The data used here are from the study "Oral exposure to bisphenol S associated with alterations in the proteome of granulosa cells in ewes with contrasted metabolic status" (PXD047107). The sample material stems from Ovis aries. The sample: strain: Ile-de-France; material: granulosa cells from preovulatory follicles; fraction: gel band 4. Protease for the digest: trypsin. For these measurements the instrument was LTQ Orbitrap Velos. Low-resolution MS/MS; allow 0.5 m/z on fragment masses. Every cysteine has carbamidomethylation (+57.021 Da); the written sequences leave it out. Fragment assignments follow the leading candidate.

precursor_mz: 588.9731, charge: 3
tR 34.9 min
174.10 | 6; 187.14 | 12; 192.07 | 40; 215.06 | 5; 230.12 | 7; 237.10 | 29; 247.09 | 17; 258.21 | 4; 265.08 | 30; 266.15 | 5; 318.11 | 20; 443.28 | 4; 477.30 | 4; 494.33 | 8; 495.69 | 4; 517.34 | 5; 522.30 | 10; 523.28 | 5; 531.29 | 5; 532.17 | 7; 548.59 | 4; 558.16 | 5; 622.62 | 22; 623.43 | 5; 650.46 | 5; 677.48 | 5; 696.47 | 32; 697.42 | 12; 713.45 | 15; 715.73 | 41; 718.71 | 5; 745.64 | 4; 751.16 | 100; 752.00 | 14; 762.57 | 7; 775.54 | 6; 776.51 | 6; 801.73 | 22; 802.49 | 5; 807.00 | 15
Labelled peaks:
* 696.47 = y7
* 622.62 = y11^2+
* 715.73 = y12^2+
* 751.16 = y13^2+
* 801.73 = y14^2+
* 265.08 = b2
* 522.30 = b4
* 247.09 = b2-H2O
* 318.11 = b3-H2O
* 237.10 = a2
* 494.33 = a4
* 697.42 = y7 13C
Sequences that fit:
- YTAWYQQKPGQAPVK (90%)
Modifications: none
Chemical formula: C83H121N21O22
Calculated monoisotopic mass: 1763.8995 Da
Precursor error: -1.2 ppm
Backbone bonds with an ion: 5 of 14
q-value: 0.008
Measured neutral mass: 1763.897 Da
Stretches of unproven order: Y5-K8, P9-K15